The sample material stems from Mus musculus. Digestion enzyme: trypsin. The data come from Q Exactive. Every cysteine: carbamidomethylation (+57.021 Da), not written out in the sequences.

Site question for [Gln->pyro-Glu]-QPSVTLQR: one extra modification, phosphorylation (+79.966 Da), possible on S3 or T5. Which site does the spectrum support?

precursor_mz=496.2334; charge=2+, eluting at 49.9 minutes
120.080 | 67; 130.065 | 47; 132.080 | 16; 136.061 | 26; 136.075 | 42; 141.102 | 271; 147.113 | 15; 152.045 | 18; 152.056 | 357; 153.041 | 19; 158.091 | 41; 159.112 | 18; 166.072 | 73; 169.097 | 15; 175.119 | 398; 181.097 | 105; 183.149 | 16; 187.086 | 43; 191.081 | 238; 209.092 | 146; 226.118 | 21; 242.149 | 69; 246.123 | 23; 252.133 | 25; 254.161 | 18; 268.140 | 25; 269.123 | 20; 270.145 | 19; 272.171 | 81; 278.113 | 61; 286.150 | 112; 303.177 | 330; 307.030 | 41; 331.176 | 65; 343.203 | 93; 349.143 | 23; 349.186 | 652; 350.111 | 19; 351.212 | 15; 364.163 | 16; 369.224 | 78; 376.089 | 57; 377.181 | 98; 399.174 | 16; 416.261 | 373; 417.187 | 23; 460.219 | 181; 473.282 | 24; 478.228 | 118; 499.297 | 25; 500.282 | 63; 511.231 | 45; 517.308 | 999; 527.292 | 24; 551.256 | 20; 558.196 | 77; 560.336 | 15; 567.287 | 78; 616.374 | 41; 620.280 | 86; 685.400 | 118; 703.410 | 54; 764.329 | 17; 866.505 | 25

The ion evidence from b3 at 376.089, y4 at 517.308 and y5 at 616.374 matches a modified S3 and not a modification on T5. The position is S3, as in [Gln->pyro-Glu]-QPS[Phospho]VTLQR.

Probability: 99%
Peak assignments: y1 (175.119) | y2 (303.177) | y3 (416.261) | y4 (517.308) | y5 (616.374) | b2 (209.092) | b3 (376.089) | y1-NH3 (158.091) | y2-NH3 (286.150) | y4-H2O (499.297) | y4-NH3 (500.282) | y6-H3PO4 (685.400) | y6-H3PO4^2+ (343.203) | b2-H2O (191.081) | b3-H3PO4 (278.113) | b4-H3PO4 (377.181) | b5-H3PO4 (478.228) | b5-H2O (558.196) | a2 (181.097) | int LQ (242.149)